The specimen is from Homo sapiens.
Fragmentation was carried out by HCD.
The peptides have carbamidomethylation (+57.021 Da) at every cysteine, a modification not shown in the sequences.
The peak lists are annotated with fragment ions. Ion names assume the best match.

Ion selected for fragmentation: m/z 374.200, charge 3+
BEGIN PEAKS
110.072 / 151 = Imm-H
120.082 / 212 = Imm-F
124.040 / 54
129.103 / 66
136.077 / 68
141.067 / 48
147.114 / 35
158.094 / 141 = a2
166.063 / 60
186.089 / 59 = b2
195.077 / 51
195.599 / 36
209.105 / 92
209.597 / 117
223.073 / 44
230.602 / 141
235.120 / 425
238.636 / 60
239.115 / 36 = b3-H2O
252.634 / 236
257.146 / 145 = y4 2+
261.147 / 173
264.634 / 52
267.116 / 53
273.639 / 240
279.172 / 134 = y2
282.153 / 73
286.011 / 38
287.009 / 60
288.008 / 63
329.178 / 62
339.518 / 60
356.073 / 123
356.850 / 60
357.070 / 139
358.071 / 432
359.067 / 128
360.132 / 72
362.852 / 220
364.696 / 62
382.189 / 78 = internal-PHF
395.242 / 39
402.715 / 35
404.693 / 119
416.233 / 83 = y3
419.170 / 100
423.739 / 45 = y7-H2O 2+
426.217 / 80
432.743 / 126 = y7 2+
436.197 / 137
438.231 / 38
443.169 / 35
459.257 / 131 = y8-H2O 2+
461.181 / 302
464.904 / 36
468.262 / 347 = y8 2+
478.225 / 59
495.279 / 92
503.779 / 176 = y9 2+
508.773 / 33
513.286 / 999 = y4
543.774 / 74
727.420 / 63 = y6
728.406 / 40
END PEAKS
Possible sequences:
1. NAAHTLPHFL: very likely, 90%
Mods: none
Intensity explained: 38%
Cleavages seen: 7 of 9
Taxon: Homo sapiens
Stretches of unproven order: T5-L6, F9-L10